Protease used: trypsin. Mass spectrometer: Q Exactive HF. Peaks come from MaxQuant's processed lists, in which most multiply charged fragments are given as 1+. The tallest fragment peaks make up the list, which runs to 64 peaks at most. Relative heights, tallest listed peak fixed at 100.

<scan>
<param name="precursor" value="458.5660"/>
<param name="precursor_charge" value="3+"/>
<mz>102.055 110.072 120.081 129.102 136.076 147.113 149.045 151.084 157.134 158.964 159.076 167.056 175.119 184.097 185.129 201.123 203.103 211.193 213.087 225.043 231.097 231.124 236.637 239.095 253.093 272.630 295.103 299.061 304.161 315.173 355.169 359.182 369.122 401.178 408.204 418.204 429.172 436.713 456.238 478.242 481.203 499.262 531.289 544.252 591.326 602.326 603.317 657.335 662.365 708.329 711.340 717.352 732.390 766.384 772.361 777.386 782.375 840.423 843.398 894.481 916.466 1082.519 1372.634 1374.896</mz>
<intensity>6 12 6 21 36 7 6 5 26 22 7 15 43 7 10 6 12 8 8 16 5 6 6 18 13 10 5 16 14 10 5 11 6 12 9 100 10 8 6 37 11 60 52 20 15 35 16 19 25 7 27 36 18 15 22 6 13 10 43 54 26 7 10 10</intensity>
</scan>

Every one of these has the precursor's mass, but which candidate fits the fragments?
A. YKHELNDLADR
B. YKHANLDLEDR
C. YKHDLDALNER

Option C. Matched b and y ions: 2 for A, 2 for B and 13 for C.

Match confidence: 99%
Peak assignments: 102.055: imm E; 110.072: imm H; 136.076: imm Y; 157.134: internal AL-CO; 175.119: y1; 185.129: internal AL; 253.093: internal HD; 272.630: b4++; 304.161: y2; 359.182: y6++; 401.178: y3-NH3; 418.204: y3; 481.203: internal HDLD; 531.289: y4; 544.252: b4; 602.326: y5; 657.335: b5; 717.352: y6; 772.361: b6; 843.398: b7; 1082.519: y9